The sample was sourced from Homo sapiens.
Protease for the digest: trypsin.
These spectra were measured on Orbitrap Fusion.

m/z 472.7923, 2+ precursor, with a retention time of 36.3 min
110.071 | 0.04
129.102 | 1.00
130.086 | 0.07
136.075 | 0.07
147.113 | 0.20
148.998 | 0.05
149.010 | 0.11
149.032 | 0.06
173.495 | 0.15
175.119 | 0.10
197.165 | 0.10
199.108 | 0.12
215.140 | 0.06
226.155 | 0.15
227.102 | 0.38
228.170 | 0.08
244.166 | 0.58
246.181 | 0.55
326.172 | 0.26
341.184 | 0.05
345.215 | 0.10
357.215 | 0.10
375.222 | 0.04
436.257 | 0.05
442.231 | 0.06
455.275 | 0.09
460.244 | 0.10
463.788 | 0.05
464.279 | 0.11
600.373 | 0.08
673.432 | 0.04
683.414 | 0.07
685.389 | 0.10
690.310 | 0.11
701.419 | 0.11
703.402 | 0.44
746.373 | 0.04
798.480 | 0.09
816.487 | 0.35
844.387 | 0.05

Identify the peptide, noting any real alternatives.
1. KLGSTLTPK, probability 0.99

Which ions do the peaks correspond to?
129.102 -> y1-18 | 244.166 -> y2 | 703.402 -> y7 | 816.487 -> y8 | 147.113 -> y1 | 226.155 -> y2-18 | 701.419 -> b7 | 464.279 -> precursor-17^2+ | 685.389 -> y7-18 | 345.215 -> y3 | 798.480 -> b8 | 600.373 -> b6 | 130.086 -> y1-17 | 683.414 -> b7-18 | 463.788 -> precursor-18^2+

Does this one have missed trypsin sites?
The sequence shows 1: after K1.

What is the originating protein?
Transforming acidic coiled-coil-containing protein 1 (TACC1, O75410), residues 344 to 352.

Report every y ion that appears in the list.
y1, y2, y3, y7 and y8.

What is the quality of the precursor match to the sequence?
The error is -0.2 ppm, given a calculated m/z of 472.7924.